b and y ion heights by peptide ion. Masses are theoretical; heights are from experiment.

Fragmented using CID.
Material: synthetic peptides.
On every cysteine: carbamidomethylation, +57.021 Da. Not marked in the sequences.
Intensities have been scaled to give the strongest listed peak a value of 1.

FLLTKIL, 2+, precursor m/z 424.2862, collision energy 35
132.10=0.030 = y1
245.19=0.030 = y2
261.16=0.520 = b2
358.74=0.030 = b6(2+)
373.28=0.030 = y3
374.24=0.090 = b3
474.33=0.170 = y4
475.29=0.050 = b4
587.41=1.000 = y5
603.39=0.020 = b5
700.50=0.030 = y6
716.47=0.120 = b6

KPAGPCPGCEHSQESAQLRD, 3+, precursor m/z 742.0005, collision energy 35
226.15=0.051 = b2
290.15=0.038 = y2
297.19=0.026 = b3
354.21=0.038 = b4
403.23=0.064 = y3
527.73=0.013 = b10(2+)
531.29=0.077 = y4
585.78=0.128 = y10(2+)
596.26=0.372 = b11(2+)
602.33=0.115 = y5
611.30=0.103 = b6
639.77=0.167 = b12(2+)
650.30=0.026 = y11(2+)
689.36=0.423 = y6
703.80=0.256 = b13(2+)
730.32=0.205 = y12(2+)
758.83=0.051 = y13(2+)
765.37=0.026 = b8
768.32=0.282 = b14(2+)
807.35=0.744 = y14(2+)
811.84=0.090 = b15(2+)
818.40=0.333 = y7
847.36=0.077 = b16(2+)
887.37=0.077 = y15(2+)
911.39=0.167 = b17(2+)
925.40=0.077 = b9
935.89=0.346 = y16(2+)
946.46=0.359 = y8
964.40=1.000 = y17(2+)
967.93=0.103 = b18(2+)
999.92=0.744 = y18(2+)
1033.49=0.590 = y9
1048.45=0.628 = y19(2+)
1054.44=0.205 = b10
1170.55=0.077 = y10
1191.50=0.051 = b11
1299.59=0.026 = y11
1613.70=0.051 = y14

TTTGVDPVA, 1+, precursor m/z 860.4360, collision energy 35
286.18=0.110 = y3
401.20=0.280 = y4
460.24=0.060 = b5
500.27=0.030 = y5
557.29=0.280 = y6
575.27=0.700 = b6
658.34=0.420 = y7
672.32=0.050 = b7
771.39=1.000 = b8

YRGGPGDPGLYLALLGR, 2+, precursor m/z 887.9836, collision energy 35
320.17=0.010 = b2
659.33=0.010 = b13(2+)
703.32=0.940 = b7
1072.65=1.000 = y10
1455.80=0.020 = y15

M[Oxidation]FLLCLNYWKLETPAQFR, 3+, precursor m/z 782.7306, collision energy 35
295.11=0.120 = b2
309.67=0.030 = y5(2+)
322.19=0.020 = y2
360.20=0.010 = y6(2+)
408.20=0.270 = b3
450.25=0.010 = y3
521.28=0.070 = b4
545.31=0.090 = y9(2+)
618.34=0.370 = y5
638.35=0.080 = y10(2+)
681.31=0.040 = b5
693.34=0.030 = b10(2+)
719.38=0.330 = y6
749.88=0.050 = b11(2+)
794.39=0.020 = b6
814.40=0.120 = b12(2+)
833.44=0.170 = y13(2+)
848.43=0.150 = y7
864.93=0.140 = b13(2+)
908.44=0.030 = b7
913.45=0.650 = y14(2+)
948.97=0.010 = b15(2+)
961.51=0.240 = y8
970.00=1.000 = y15(2+)
1026.54=0.650 = y16(2+)
1071.50=0.040 = b8
1089.61=0.030 = y9
1100.07=0.070 = y17(2+)
1257.58=0.060 = b9

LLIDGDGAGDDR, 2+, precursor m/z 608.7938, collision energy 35
175.12=0.020 = y1
227.18=0.390 = b2
290.15=0.160 = y2
295.63=0.050 = y6(2+)
340.26=0.110 = b3
381.65=0.020 = y8(2+)
405.17=0.040 = y3
455.29=0.210 = b4
462.19=0.310 = y4
495.71=0.950 = y10(2+)
512.31=0.060 = b5
533.23=0.090 = y5
552.25=0.110 = y11(2+)
590.25=0.490 = y6
627.33=0.150 = b6
684.36=0.030 = b7
705.28=0.120 = y7
755.39=0.130 = b8
762.30=0.490 = y8
812.41=0.030 = b9
877.33=0.920 = y9
927.44=0.150 = b10
990.41=1.000 = y10
1042.47=0.040 = b11
1103.50=0.020 = y11

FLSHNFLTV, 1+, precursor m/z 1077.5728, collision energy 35
485.25=0.050 = b4
599.29=0.220 = b5
730.39=0.150 = y6
746.36=0.510 = b6
817.42=0.170 = y7
859.45=1.000 = b7
960.49=0.680 = b8

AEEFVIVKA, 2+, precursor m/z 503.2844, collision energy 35
201.09=0.310 = b2
218.15=0.310 = y2
317.22=0.180 = y3
330.13=0.110 = b3
403.24=0.040 = y7(2+)
430.30=0.290 = y4
458.76=0.570 = b8(2+)
467.77=0.040 = y8(2+)
477.20=0.120 = b4
529.37=0.150 = y5
576.27=0.760 = b5
676.44=0.240 = y6
689.35=0.310 = b6
788.42=1.000 = b7
805.48=0.560 = y7
916.51=0.050 = b8

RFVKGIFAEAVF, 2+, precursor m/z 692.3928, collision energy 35
265.15=0.020 = y2
304.18=0.020 = b2
403.25=0.150 = b3
460.28=0.060 = b8(2+)
491.27=0.010 = y9(2+)
524.80=0.140 = b9(2+)
531.34=0.150 = b4
536.27=0.080 = y5
540.81=0.010 = y10(2+)
560.32=0.280 = b10(2+)
588.36=0.030 = b5
609.85=1.000 = b11(2+)
614.34=0.020 = y11(2+)
683.34=0.090 = y6
701.45=0.160 = b6
848.51=0.090 = b7
919.55=0.090 = b8
981.54=0.020 = y9
1048.59=0.070 = b9
1119.63=0.060 = b10

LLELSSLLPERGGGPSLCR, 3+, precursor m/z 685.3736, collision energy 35
227.18=0.070 = b2
316.66=0.010 = y5(2+)
356.22=0.100 = b3
469.30=0.070 = b4
480.25=0.040 = y9(2+)
535.27=0.010 = y4
544.77=0.010 = y10(2+)
556.33=0.080 = b5
593.29=0.810 = y11(2+)
626.37=0.040 = b11(2+)
632.32=0.070 = y5
643.37=0.060 = b6
649.84=0.660 = y12(2+)
654.88=0.080 = b12(2+)
706.38=0.230 = y13(2+)
711.90=0.020 = b14(2+)
746.36=0.040 = y7
749.89=0.410 = y14(2+)
756.45=0.120 = b7
760.43=0.010 = b15(2+)
793.41=0.660 = y15(2+)
803.38=0.040 = y8
849.95=0.370 = y16(2+)
860.49=0.020 = b17(2+)
869.53=0.220 = b8
914.47=1.000 = y17(2+)
940.50=0.020 = b18(2+)
971.01=0.040 = y18(2+)